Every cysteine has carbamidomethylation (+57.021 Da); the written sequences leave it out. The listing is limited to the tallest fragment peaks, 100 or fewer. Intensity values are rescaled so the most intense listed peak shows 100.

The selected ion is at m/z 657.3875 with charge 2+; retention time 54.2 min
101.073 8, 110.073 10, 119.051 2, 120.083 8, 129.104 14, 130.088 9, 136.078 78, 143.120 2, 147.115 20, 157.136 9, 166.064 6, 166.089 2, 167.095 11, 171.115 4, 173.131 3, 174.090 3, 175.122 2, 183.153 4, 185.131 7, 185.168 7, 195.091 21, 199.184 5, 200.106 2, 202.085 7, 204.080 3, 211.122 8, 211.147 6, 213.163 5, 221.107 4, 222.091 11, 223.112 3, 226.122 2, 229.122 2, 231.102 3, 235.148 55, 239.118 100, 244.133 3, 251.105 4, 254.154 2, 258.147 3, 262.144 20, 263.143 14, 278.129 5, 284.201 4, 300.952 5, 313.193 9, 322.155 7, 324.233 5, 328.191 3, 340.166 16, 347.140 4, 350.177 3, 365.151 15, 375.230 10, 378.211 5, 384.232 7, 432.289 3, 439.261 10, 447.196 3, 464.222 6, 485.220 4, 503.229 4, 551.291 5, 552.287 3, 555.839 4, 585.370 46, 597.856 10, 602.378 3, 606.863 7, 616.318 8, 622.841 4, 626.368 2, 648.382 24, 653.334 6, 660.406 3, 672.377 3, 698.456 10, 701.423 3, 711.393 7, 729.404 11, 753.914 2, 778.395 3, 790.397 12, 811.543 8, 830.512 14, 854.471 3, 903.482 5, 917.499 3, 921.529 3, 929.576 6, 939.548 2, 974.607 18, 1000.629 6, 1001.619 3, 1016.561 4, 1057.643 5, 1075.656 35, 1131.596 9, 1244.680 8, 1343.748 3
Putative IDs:
1. THTYLLPLLDK - 99%
Mods: none
Elemental formula: C62H100N14O17
Precursor mass error: +16.2 ppm
Matched intensity: 57%
Cleavages seen: 9 of 10
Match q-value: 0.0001
Protein: DEAD-box ATP-dependent RNA helicase CshB (cshB, A0A1D2K914)
Location: 57-67
Protein's organism: Brochothrix thermosphacta
Neutral mass: 1312.760 Da
Stretches of unproven order: P7-L8
Assigned peaks:
147.12	y1+
262.14	y2+
375.23	y3+
585.37	y5+
698.46	y6+
811.54	y7+
974.61	y8+
1075.66	y9+
606.86	y10++
239.12	b2+
340.17	b3+
503.23	b4+
616.32	b5+
729.40	b6+
939.55	b8+
129.10	y1-H2O+
130.09	y1-NH3+
244.13	y2-H2O+
1057.64	y9-H2O+
597.86	y10-H2O++
221.11	b2-H2O+
322.16	b3-H2O+
485.22	b4-H2O+
711.39	b6-H2O+
921.53	b8-H2O+
211.12	a2+
648.38	p-H2O++
183.15	int(LP-CO)
211.15	int(LP)
229.12	int(LD)
324.23	int(LLP)
378.21	int(TYL)
439.26	int(PLLD)
110.07	imm. H
136.08	imm. Y
Probably co-isolated: YVNSYVIDLIHTNYQK, charge 3, m/z 657.35; its peaks: b2+ 263.14, b4+ 464.22, y4+ 552.29, y5+ 653.33, y6+ 790.40, y7+ 903.48, y9+ 1131.60, y10+ 1244.68, y11+ 1343.75

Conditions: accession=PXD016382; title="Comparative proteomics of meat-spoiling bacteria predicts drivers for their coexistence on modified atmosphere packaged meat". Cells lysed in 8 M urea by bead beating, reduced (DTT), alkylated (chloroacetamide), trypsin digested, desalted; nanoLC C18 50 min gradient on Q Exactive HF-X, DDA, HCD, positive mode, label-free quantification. The sample: material: bacterial cells; medium: meat simulation medium; time: exponential growth phase. Cleavage enzyme: trypsin. Setup: Q Exactive HF-X, HCD.